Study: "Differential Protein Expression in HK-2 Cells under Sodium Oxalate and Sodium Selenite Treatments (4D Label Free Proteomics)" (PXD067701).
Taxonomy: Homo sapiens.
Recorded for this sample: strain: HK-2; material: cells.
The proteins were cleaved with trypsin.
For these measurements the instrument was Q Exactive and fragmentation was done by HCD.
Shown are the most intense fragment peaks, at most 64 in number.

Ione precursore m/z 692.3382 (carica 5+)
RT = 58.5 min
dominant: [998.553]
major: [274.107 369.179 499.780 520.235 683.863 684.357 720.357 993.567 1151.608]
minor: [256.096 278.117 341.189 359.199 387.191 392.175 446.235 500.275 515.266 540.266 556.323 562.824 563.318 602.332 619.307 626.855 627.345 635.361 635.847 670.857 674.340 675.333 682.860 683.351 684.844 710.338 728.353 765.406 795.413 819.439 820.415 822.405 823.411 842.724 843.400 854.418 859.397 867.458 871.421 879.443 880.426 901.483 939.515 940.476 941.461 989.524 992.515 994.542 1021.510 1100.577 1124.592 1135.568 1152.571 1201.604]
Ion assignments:
ion	m/z
y4+	520.235
y5+	619.307
y6+	720.357
y7+	819.439
y9+	989.524
y11+	1201.604
y16++	940.476
b5+	540.266
b7+	728.353
b8+	859.397
b22+++	842.724
b23+++	880.426
y12-NH3++	674.340
y15-H2O++	867.458
b7-H2O+	710.338
Top hit: HGMTLTSMYQNSNIQIHHYPN(+0.98)GIVTVNC(+57.02)AR (highly likely)
Mods: deamidation on N21 and carbamidomethylation on C28
Error: +12.2 ppm
Intensity explained: 23%
Backbone bonds with an ion: 11 of 29
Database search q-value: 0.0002
From protein: Transforming growth factor-beta-induced protein ig-h3 (TGFBI, Q15582)
Residues: 187-216